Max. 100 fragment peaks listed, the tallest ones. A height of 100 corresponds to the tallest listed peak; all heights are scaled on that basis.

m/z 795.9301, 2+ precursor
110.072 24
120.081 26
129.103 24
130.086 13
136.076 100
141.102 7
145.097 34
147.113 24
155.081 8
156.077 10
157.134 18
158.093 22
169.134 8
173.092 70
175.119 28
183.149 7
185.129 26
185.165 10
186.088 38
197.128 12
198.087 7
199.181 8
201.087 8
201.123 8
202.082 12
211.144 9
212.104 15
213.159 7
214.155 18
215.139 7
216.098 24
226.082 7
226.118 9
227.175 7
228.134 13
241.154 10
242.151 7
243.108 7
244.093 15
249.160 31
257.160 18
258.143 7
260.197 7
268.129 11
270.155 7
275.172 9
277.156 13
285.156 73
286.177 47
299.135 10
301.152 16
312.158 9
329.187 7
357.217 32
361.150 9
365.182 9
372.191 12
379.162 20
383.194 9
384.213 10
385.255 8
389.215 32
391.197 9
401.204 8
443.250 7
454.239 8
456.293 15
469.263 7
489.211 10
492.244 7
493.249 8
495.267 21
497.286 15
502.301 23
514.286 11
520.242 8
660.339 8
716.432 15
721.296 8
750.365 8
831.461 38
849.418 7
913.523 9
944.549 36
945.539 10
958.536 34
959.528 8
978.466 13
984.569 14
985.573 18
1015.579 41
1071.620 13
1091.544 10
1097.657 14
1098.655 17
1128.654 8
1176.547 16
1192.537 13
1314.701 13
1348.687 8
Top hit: YINEISTNLSAPLR
Certainty: high
Calculated mass: 1589.8413 Da; Cleavages seen: 7 of 13; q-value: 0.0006
Peak annotations:
y1	175.119
y3	385.255
y4	456.293
y9	958.536
y10	1071.620
y12	1314.701
b2	277.156
b3	391.197
b4	520.242
y1-NH3	158.093
a2	249.160
a4	492.244
Y immonium	136.076

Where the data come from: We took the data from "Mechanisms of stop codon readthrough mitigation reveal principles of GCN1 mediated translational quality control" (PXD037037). Species listed for the study: Caenorhabditis elegans and Homo sapiens. The protease here was trypsin. Precursors were fragmented using HCD; instrument: Q Exactive HF.